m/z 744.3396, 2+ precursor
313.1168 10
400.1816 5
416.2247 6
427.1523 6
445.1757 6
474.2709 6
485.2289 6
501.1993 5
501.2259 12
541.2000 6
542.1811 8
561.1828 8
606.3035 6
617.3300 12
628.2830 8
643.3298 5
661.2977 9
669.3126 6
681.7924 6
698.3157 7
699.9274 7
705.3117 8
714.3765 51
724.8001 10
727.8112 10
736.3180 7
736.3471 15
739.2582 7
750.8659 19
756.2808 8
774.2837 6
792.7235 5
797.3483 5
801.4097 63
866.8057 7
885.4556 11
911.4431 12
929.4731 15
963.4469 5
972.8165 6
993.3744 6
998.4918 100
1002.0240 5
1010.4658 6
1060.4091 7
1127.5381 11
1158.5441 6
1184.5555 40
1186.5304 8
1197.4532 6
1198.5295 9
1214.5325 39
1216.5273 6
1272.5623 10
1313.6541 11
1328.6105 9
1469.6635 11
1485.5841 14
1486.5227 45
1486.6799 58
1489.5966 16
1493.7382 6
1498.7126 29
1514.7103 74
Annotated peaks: {"y8": 801.4097, "y7": 714.3765, "y9": 929.4731, "y6": 617.3300, "y9-H2O": 911.4431, "b3-NH3": 313.1168, "y12": 1272.5623, "b5-NH3": 542.1811, "y12-NH3++": 628.2830, "b7-H2O": 756.2808, "b5-H2O": 541.2000, "b4": 445.1757, "y11": 1158.5441, "b4-H2O": 427.1523, "QSPS internal": 400.1816}
What it could be:
#1 NTNN(+0.98)NQSPSNPATK	about even
#2 NTNNN(+0.98)QSPSNPATK	less likely
#3 N(+0.98)TNNNQSPSNPATK	less likely
#4 NTN(+0.98)NNQSPSNPATK	less likely
Positional isomers that this scan does not fully resolve.
Precursor neutral mass: 1486.665 Da

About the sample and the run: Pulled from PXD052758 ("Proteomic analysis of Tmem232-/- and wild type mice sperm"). The sample was prepared from Mus musculus. Recorded for this sample: material: sperm from caudal epididymis; time: 8 weeks old; multiplexed genotypes: Tmem232 knockout and wild type. Proteins were subjected to digestion with trypsin. Instrument of acquisition: timsTOF Pro. Peaks come from MaxQuant's processed lists, in which most multiply charged fragments are given as 1+.